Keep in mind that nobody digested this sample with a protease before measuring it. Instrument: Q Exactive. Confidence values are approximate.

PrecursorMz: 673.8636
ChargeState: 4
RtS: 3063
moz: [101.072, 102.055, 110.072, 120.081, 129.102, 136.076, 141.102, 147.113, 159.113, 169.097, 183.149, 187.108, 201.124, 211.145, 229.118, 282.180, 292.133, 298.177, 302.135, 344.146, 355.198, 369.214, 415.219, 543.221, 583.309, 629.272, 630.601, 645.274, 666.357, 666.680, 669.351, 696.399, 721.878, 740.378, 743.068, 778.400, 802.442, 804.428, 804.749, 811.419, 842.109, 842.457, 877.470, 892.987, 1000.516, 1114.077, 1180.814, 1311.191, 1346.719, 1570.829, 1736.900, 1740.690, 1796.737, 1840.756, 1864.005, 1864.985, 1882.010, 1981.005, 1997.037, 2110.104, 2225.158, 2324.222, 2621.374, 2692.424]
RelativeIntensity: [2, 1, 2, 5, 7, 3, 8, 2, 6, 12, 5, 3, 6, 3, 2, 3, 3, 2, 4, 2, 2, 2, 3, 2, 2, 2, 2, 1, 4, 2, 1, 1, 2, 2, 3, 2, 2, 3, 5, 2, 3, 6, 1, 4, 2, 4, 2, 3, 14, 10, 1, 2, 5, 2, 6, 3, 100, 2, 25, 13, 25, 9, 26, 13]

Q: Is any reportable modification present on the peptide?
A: No, there is none to report.

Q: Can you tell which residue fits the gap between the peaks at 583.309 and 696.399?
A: The observed gap, 113.090, agrees with the residue mass of leucine or isoleucine (L/I), 113.084.

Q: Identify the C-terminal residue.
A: Lysine, symbol K.

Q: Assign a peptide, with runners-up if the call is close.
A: APLSVDIDPTIQQVRQEEREQIK
Estimated probability: 0.99

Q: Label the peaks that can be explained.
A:
147.113 y1
802.442 y6
721.878 y11++
1570.829 y12
842.457 y13++
892.987 y14++
1882.010 y15
1997.037 y16
666.357 y16+++
2110.104 y17
2225.158 y18
2324.222 y19
804.428 y20+++
842.109 y21+++
2621.374 y22
1311.191 y22++
169.097 b2
282.180 b3
369.214 b4
583.309 b6
696.399 b7
811.419 b8
129.102 y1-H2O
1864.005 y15-H2O
1864.985 y15-NH3
141.102 a2
669.351 prec-H2O++++
1346.719 prec++
2692.424 prec
159.113 int(SV-CO)
183.149 int(PL-CO)
187.108 int(SV)
201.124 int(LS)
211.145 int(PL)
229.118 int(DI)
298.177 int(PLS)
302.135 int(SVD)
344.146 int(DID)
415.219 int(LSVD)
101.072 Q immonium
102.055 E immonium

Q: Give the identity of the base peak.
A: The m/z 1882.010 peak is y15, meaning the last 15 residues (PTIQQVRQEEREQIK), charge 1+.